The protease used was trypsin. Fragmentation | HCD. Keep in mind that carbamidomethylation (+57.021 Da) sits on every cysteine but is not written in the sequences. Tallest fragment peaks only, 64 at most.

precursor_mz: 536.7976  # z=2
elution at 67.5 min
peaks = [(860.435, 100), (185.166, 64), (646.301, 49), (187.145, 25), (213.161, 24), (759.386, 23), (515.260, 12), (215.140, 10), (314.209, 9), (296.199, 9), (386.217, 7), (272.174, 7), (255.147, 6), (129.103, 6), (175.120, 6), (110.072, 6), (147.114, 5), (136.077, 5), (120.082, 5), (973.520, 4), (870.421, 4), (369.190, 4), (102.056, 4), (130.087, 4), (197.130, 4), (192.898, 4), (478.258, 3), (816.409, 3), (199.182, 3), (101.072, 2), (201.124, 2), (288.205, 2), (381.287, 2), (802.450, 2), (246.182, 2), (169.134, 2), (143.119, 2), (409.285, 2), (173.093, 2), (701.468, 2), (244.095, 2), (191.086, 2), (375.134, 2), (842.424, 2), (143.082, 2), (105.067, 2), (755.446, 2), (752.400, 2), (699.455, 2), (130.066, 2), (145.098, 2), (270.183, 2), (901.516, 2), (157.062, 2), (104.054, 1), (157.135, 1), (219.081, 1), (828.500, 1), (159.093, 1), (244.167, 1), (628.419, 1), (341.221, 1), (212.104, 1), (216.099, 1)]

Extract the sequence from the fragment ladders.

For precursor m/z 536.7976 and charge 2+: neutral mass 1071.581 Da.

Here is the y series, read from the C-terminus and starting from water plus a proton (19.018):
y1 175.120: +156.102 = R
y2 272.174: +97.054 = P
y3 386.217: +114.043 = N
y4 515.260: +129.043 = possibly E
y5 646.301: +131.041 = M
y6 759.386: +113.085 = L/I
y7 860.435: +101.049 = T
y8 973.520: +113.085 = L/I
From the final y ion to the full peptide (MH+): 99.07 = V

b series, read from the N-terminus, beginning at a proton (1.007):
b2 213.161: +212.154 = a gap, perhaps L/I + V
b3 314.209: +101.048 = T

These singly charged ions give only part of the sequence: VLTLM<gap 129.043>NPR. Mass does not tell L from I, so L stands for either.

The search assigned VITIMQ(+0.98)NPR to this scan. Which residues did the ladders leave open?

Q(+0.98) accounts for the 129.043 gap (calc. 129.043).
Total: 1071.575 Da calculated, 1071.581 Da from the precursor.

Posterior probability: 0.99
Fragment annotation:
m/z 104.054: immonium M
m/z 175.120: y_1+
m/z 185.166: a_2+
m/z 187.145: int IT-CO
m/z 197.130: int IT-H2O
m/z 212.104: int NP
m/z 213.161: b_2+
m/z 215.140: int IT
m/z 216.099: int Q(+0.98)N-CO
m/z 244.095: int Q(+0.98)N
m/z 255.147: y_2-NH3+
m/z 272.174: y_2+
m/z 296.199: b_3-H2O+
m/z 314.209: b_3+
m/z 369.190: y_3-NH3+
m/z 375.134: int MQ(+0.98)N
m/z 386.217: y_3+
m/z 409.285: b_4-H2O+
m/z 478.258: y_8-H2O++
m/z 515.260: y_4+
m/z 646.301: y_5+
m/z 759.386: y_6+
m/z 842.424: y_7-H2O+
m/z 860.435: y_7+
m/z 973.520: y_8+